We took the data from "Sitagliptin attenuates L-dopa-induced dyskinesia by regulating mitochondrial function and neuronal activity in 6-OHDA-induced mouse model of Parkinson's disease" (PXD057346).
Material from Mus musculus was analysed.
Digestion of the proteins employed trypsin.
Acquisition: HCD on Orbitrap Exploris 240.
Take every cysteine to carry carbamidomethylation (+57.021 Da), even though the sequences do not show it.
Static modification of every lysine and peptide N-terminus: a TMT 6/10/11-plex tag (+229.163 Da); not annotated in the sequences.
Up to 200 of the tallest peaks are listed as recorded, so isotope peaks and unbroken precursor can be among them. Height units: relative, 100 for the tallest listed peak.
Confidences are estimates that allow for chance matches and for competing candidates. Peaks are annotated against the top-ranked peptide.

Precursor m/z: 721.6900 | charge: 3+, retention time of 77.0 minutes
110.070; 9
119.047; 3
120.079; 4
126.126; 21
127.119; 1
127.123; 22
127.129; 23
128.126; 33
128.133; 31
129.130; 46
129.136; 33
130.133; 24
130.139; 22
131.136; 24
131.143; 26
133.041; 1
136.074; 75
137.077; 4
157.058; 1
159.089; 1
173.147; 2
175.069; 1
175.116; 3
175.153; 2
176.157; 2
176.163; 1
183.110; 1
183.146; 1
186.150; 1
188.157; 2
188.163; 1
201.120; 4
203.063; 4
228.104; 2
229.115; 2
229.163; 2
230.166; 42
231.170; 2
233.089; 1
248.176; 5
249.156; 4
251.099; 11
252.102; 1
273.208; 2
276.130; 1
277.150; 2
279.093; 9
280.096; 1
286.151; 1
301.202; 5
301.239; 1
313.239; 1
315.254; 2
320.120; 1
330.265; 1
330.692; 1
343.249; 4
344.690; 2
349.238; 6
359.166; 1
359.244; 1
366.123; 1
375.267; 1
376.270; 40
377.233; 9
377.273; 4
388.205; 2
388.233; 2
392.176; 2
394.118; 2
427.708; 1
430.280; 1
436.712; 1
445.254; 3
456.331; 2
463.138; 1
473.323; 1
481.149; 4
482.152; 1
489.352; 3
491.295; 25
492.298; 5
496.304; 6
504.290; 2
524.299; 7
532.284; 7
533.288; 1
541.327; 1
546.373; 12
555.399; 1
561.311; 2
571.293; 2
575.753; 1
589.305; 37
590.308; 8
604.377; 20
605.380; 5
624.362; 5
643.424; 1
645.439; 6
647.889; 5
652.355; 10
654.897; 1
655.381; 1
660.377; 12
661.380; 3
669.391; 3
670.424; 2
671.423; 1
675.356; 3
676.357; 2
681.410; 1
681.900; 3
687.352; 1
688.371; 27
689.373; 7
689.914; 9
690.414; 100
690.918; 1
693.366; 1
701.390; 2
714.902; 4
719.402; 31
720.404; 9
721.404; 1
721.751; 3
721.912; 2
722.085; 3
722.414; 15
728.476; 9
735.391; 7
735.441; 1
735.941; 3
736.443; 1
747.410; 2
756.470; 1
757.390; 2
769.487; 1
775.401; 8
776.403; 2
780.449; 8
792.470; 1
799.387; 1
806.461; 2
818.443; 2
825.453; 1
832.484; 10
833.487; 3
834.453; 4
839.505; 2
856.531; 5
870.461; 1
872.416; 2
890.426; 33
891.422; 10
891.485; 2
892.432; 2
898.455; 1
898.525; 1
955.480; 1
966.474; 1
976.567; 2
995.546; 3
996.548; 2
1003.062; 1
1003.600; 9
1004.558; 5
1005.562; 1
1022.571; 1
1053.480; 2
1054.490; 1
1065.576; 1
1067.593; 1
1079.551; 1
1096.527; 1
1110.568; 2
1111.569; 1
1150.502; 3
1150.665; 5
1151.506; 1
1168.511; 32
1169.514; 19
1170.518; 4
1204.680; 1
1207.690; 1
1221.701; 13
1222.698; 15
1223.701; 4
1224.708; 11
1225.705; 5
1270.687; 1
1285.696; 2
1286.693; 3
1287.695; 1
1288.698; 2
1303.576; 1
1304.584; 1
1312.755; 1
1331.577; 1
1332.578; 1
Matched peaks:
126.126  reporter
127.119  reporter
127.123  reporter
127.129  reporter
128.126  reporter
128.133  reporter
129.130  reporter
129.136  reporter
130.133  reporter
130.139  reporter
131.136  reporter
131.143  reporter
136.074  Y immonium
137.077  Y immonium iso1
175.069  int. SD-CO
201.120  int. LD-CO
203.063  int. SD
229.115  int. LD
230.166  whole tag
231.170  whole tag iso1
249.156  int. YL-CO
251.099  int. DY-CO
252.102  int. DY-CO iso1
273.208  a1
277.150  int. YL
279.093  int. DY
280.096  int. DY iso1
301.202  b1
359.244  y1-NH3
366.123  int. SDY
376.270  y1
377.273  y1 iso1
388.233  b2
392.176  int. DYL
394.118  int. DYD
445.254  b3
481.149  int. SDYD
482.152  int. SDYD iso1
491.295  y2
492.298  y2 iso1
504.290  a4
532.284  b4
533.288  b4 iso1
561.311  a5
571.293  b5-H2O
589.305  b5
590.308  b5 iso1
604.377  y3
605.380  y3 iso1
660.377  a6
661.380  a6 iso1
688.371  b6
689.373  b6 iso1
701.390  y4-H2O
719.402  y4
720.404  y4 iso1
721.404  y4 iso2
747.410  a7
757.390  b7-H2O
775.401  b7
776.403  b7 iso1
832.484  y5
833.487  y5 iso1
872.416  b8-H2O
890.426  b8
891.422  b8 iso1
892.432  b8 iso2
995.546  y6
996.548  y6 iso1
1053.480  b9
1054.490  b9 iso1
1110.568  y7
1111.569  y7 iso1
1150.502  b10-H2O
1151.506  b10-H2O iso1
1168.511  b10
1169.514  b10 iso1
1170.518  b10 iso2
1303.576  a11
1304.584  a11 iso1
1331.577  b11
1332.578  b11 iso1
Likeliest peptide: ASGSGVSDYDYLDLDK
ID confidence: 0.99
Elemental formula: C89[13C]8H149N19[15N]2O34
Monoisotopic mass: 2162.0785 Da
Precursor mass error: -14.0 ppm
Matched intensity: 67%
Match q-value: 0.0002
Protein: E3 ubiquitin-protein ligase TRIM9 (Trim9, Q8C7M3)
Organism: Mus musculus
Observed mass: 2162.048 Da
Order taken from the database: none
Likely also present: FFQM(+15.99)VGLK/2 at m/z 722.41, with y2 489.352, b2 524.299, y3 546.373, y4 645.439, b3 652.355, y5 792.470, b4 799.387, b5 898.455, b6 955.480, y7 1067.593